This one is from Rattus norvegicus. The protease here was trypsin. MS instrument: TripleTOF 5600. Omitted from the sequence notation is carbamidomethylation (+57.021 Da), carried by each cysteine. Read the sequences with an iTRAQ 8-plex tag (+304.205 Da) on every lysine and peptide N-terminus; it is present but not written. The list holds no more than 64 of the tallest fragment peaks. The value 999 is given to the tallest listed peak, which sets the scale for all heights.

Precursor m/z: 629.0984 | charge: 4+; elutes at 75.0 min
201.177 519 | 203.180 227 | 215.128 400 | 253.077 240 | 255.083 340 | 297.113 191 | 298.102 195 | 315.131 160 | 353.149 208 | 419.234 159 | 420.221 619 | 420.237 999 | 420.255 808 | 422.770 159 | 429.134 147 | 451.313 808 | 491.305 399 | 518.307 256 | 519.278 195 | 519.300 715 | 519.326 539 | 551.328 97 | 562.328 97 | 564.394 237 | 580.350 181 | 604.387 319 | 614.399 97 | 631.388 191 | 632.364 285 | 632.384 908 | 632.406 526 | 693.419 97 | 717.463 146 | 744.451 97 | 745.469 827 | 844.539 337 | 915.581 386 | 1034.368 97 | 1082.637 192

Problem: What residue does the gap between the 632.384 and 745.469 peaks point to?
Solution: Between the peaks lies a gap of 113.085, matching leucine or isoleucine (L/I), for which the residue mass is 113.084.

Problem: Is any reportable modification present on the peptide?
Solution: None.

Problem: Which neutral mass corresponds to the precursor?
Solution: M = (m/z − 1.00728) × 4 = 2512.364 Da.

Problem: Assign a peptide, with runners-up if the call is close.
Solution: DVLLVAQGEMALEEFLK
Posterior probability: 99%

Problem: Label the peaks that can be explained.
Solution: 420.237 is b1; 632.384 is b3; 745.469 is b4; 451.313 is y1; 519.300 is b2; 491.305 is a2; 915.581 is b6; 844.539 is b5; 604.387 is a3; 564.394 is y2; 1082.637 is y6